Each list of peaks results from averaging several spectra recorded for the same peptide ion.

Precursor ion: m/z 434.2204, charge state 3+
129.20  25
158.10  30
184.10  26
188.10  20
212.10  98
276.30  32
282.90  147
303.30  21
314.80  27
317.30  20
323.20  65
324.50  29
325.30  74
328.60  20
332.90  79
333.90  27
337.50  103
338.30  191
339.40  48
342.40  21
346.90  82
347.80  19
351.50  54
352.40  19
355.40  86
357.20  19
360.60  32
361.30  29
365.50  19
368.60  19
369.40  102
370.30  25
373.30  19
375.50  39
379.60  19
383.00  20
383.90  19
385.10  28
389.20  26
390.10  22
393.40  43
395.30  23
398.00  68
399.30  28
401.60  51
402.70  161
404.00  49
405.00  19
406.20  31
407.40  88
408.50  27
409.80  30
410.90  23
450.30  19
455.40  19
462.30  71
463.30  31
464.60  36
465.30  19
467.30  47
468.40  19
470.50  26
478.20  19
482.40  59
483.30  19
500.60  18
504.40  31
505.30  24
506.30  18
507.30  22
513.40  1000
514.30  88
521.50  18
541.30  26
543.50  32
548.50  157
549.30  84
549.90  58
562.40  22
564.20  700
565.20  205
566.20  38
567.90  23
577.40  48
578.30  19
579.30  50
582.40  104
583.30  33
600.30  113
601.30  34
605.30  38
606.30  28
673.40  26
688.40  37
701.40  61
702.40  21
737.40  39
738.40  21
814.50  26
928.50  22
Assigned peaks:
| m/z | ion |
|---|---|
| 338.30 | y2 |
| 467.30 | y3 |
| 564.20 | y4 |
| 282.90 | y4++ |
| 701.40 | y5 |
| 814.50 | y6 |
| 928.50 | y7 |
| 513.40 | y8++ |
| 276.30 | b2 |
| 600.30 | b5 |
| 737.40 | b6 |
| 369.40 | b6++ |
| 582.40 | b5-H2O |
| 468.40 | y3 M+1 |
| 565.20 | y4 M+1 |
| 583.30 | b5-H2O M+1 |
| 601.30 | b5 M+1 |
| 702.40 | y5 M+1 |
| 738.40 | b6 M+1 |
Sequence: M[+15.9949]KPNIHPEYR
Reliability: 0.99
Other possibilities: none
Calculated monoisotopic mass: 1299.6394 Da
Protein: Large ribosomal subunit protein bL31B (ykgM, P0A7N1)
Residues: 1-10
Taxon: Escherichia coli

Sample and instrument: Species sampled: Escherichia coli. Which fragmentation method? CID. Fragment tolerance: 0.5 m/z.